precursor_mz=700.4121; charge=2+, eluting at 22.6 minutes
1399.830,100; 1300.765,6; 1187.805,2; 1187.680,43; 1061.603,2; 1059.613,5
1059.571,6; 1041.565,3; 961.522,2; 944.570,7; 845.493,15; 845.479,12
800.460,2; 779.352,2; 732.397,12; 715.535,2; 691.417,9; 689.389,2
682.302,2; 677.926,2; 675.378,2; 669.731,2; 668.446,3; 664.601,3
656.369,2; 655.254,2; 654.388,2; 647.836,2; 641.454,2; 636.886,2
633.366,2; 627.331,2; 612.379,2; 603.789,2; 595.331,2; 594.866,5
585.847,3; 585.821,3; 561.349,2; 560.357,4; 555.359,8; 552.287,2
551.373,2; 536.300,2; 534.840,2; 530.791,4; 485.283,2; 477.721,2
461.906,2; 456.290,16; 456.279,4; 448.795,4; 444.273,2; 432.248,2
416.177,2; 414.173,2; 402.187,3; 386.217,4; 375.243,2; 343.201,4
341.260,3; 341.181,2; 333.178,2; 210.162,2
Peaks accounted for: 333.178 (y2); 432.248 (y3); 560.357 (y4); 675.378 (y5); 732.397 (y6); 845.479 (y7); 944.570 (y8); 1059.571 (y9); 1187.680 (y10); 1300.765 (y11); 341.260 (b3); 456.279 (b4); 555.359 (b5); 668.446 (b6); 1041.565 (y9-H2O); 585.821 (y10-NH3++); 691.417 (prec-H2O++); 1399.830 (prec); 343.201 (int(KDV)); 456.290 (int(IKDV))
Possible peptides:
  VIKDVLGDKVE(+57.02)K (prob. 0.65)
  VIKDVLGDKVEK(+57.02) (prob. 0.10)
  other (prob. 0.25)

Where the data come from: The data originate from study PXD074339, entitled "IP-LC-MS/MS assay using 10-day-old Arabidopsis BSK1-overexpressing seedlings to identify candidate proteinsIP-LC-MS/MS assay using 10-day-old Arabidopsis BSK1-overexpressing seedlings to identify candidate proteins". The sample comes from Arabidopsis thaliana. The sample: material: seedlings; time: 10 days; extract: anti-GFP immunoprecipitation. Peptides were produced with trypsin as the protease. Spectra from timsTOF Pro, fragmentation method CID.